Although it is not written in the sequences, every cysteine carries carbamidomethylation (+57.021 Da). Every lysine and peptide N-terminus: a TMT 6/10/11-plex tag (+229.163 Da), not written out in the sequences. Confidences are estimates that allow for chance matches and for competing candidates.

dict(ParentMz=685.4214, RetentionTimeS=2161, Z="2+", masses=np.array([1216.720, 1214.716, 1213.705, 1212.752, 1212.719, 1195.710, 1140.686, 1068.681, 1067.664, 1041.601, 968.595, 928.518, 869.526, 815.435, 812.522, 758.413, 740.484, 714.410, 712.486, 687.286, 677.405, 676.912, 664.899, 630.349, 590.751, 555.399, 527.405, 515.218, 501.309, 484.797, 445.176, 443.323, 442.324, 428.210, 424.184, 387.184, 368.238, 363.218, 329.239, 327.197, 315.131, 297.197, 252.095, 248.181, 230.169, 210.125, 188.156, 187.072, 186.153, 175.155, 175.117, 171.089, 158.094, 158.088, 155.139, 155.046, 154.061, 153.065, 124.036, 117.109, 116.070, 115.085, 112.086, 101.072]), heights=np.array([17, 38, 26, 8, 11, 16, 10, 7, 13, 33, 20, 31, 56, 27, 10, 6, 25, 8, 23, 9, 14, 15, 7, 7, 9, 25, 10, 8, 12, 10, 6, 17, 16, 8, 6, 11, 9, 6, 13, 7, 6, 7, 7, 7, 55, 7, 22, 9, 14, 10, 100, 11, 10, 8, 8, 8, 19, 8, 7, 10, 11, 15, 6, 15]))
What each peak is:
| m/z | ion |
|---|---|
| 175.12 | y1 +R |
| 758.41 | y7 |
| 815.44 | y8 +G |
| 928.52 | y9 +L |
| 1041.60 | y10 +L |
| 329.24 | b1 +V |
| 442.32 | b2 +L |
| 555.40 | b3 +L |
| 1067.66 | b8 |
| 1195.71 | b10 +GA |
| 158.09 | y1-NH3 |
| 527.41 | a3 |
| 676.91 | precursor-NH3^2+ |
| 101.07 | Imm-Q |
| 112.09 | Imm-R-NH3 |
| 230.17 | whole tag |
Matches: {"VLLGLQVDGAR": "95%"}
Error: -0.7 ppm; Explained intensity: 39%; Cleavages seen: 6 of 10; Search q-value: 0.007; Observed mass: 1368.828 Da; Peptide ends: one end was not made by the enzyme; Stretches of unproven order: L5-D8, G9-A10

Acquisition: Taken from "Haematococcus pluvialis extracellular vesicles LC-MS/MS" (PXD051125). The study profiles the proteins of extracellular vesicles isolated from the culture medium of the microalga Haematococcus pluvialis at three growth stages (green vegetative motile, green nonmotile, red nonmotile cyst), grown under high light and sodium acetate stress. Two biological replicates per stage were TMT-labelled, pooled, and fractionated by HPLC before LC-MS/MS. Recorded for this sample: organism: Haematococcus pluvialis; material: extracellular vesicles from culture medium; treatment: high light (350 µmol/m2/s) and sodium acetate (45 mM) stress; extract: exosome protein extraction kit, tryptic peptides; method: TMT labelling, HPLC fractionation, LC-MS/MS. Digestion: trypsin.